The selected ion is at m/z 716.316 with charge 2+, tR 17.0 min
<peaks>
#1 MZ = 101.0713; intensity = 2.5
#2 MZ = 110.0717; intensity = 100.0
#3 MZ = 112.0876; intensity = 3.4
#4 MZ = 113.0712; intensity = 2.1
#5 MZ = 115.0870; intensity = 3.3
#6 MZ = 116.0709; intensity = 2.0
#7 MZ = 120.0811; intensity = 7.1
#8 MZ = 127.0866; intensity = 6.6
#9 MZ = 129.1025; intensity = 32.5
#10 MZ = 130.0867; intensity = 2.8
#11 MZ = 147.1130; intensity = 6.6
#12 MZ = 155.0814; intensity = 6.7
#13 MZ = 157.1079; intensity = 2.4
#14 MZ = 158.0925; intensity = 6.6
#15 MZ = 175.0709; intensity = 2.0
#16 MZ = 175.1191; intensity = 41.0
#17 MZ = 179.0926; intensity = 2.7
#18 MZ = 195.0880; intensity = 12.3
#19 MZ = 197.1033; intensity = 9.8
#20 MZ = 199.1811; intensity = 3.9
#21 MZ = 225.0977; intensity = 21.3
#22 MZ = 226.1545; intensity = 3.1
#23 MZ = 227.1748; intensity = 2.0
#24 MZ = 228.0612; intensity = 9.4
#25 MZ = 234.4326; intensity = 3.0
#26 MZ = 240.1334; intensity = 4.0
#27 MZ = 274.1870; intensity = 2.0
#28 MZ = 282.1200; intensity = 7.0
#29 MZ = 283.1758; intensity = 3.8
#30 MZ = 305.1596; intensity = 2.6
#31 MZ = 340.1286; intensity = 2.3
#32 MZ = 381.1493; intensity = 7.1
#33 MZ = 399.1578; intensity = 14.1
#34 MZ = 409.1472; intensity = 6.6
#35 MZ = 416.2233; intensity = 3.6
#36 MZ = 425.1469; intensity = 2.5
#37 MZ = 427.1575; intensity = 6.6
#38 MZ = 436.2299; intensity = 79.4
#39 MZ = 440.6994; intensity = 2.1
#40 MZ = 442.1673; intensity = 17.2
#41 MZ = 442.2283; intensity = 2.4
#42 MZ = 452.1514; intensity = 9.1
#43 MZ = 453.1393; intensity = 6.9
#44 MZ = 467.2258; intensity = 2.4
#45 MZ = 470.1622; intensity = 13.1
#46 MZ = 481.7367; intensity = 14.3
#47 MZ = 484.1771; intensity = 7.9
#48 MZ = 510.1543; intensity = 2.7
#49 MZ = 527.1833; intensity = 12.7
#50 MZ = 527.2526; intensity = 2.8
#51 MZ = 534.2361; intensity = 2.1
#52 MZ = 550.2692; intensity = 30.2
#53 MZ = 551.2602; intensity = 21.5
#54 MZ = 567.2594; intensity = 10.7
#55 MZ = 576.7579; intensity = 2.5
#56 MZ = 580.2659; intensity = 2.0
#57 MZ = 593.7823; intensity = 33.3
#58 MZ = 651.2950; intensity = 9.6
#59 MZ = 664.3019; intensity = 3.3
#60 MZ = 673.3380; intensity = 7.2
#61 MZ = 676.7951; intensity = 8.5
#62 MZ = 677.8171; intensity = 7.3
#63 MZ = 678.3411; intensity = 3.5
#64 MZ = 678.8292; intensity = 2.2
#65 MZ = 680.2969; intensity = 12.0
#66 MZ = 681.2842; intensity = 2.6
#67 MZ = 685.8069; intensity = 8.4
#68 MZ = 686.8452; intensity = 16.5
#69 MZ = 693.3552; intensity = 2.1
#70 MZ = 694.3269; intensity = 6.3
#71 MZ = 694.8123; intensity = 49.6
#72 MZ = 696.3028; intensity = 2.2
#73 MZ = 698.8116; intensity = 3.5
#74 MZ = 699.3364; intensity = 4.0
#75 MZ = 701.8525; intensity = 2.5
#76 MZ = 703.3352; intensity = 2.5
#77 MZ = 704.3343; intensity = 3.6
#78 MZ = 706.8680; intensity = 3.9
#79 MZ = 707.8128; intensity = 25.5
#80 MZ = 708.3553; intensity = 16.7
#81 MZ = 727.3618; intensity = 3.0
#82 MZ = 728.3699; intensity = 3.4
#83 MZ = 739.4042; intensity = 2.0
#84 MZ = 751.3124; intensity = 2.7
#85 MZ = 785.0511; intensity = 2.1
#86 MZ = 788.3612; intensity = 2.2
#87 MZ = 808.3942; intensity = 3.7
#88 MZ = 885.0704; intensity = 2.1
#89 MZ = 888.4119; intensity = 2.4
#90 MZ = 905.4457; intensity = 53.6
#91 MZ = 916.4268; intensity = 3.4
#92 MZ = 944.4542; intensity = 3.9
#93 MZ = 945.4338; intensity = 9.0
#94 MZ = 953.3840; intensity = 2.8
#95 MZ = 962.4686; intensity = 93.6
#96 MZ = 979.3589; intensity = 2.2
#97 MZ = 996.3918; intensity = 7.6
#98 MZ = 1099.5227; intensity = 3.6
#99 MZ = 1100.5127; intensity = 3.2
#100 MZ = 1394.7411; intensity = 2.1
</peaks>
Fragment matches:
| m/z | ion |
|---|---|
| 175.1191 | y1 +R |
| 436.2299 | y4 +GGF |
| 551.2602 | y5 +D |
| 680.2969 | y6 +E |
| 808.3942 | y7 +K |
| 905.4457 | y8 +P |
| 962.4686 | y9 +G |
| 481.7367 | y9 2+ |
| 1099.5227 | y10 +H |
| 550.2692 | y10 2+ |
| 593.7823 | y11 2+ +S |
| 651.2950 | y12 2+ +D |
| 470.1622 | b4 |
| 527.1833 | b5 +G |
| 996.3918 | b9 |
| 157.1079 | y1-H2O |
| 158.0925 | y1-NH3 |
| 305.1596 | y2-NH3 |
| 888.4119 | y8-NH3 |
| 944.4542 | y9-H2O |
| 945.4338 | y9-NH3 |
| 228.0612 | b2-H2O |
| 452.1514 | b4-H2O |
| 442.1673 | a4 |
| 127.0866 | internal-GP-CO |
| 155.0814 | internal-GP |
| 195.0880 | internal-HG |
| 197.1033 | internal-SH-CO |
| 225.0977 | internal-SH |
| 226.1545 | internal-PK |
| 282.1200 | internal-SHG |
| 283.1758 | internal-GPK |
| 110.0717 | imm(H) |
| 112.0876 | imm(R-NH3) |
| 120.0811 | imm(F) |
Leading candidate: [Carbamyl]-SDSHGPKEDGGFR 0.99
Mods: carbamylation on the N-terminus; Calculated mass: 1430.6175 Da; Backbone bonds with an ion: 10 of 12; From protein: Cytoskeleton-associated protein 4 (CKAP4, Q07065); Location: 382-394; Organism: Homo sapiens; Measured neutral mass: 1430.617 Da

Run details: Species of origin: Homo sapiens. Sample details: material: lung tissue; clinical group: lung squamous cell carcinoma tumor; method: label-free LC-MS/MS, Q Exactive, basic reversed-phase fractionation; fraction: bRPLC fraction 12. The digest was prepared with trypsin. The fragments were produced by HCD.